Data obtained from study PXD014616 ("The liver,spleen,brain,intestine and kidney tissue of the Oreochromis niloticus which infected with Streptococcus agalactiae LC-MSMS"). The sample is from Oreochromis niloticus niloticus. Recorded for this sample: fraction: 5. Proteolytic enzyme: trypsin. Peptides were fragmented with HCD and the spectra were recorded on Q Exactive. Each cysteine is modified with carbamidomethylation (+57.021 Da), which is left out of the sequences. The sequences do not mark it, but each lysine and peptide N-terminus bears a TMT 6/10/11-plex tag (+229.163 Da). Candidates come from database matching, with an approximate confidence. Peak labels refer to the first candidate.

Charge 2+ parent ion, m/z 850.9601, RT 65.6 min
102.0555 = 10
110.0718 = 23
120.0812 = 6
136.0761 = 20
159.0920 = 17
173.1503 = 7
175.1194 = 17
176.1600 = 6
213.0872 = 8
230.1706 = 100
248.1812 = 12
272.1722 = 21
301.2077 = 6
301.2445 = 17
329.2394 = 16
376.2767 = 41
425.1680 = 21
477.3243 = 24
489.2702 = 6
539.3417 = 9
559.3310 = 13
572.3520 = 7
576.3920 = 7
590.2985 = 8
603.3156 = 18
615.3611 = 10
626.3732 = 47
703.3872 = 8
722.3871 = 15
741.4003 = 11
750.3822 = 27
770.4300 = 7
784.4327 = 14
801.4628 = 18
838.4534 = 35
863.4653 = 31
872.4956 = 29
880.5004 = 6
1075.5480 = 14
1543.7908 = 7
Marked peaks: 120.0812 (Imm-F); 136.0761 (Imm-Y); 213.0872 (int(PD)); 230.1706 (cleaved tag); 301.2445 (a1); 329.2394 (b1); 376.2767 (y1); 489.2702 (b2); 539.3417 (y2); 603.3156 (b3); 626.3732 (y3); 722.3871 (a4); 741.4003 (y4); 750.3822 (b4); 838.4534 (y5); 863.4653 (b5); 1075.5480 (b7)
Proposed peptide: VCNFLPDSYK
Assignment confidence: 0.99
Modified residues: only the fixed ones | Chemical formula: C72[13C]8H123N15[15N]2O21S | Monoisotopic mass: 1699.9009 Da | Precursor error: +2.8 ppm | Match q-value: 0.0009 | Source protein: Prosaposin (PSAP, I3JUC5) | Protein positions: 456-465 | Measured neutral mass: 1699.906 Da | Order taken from the database: none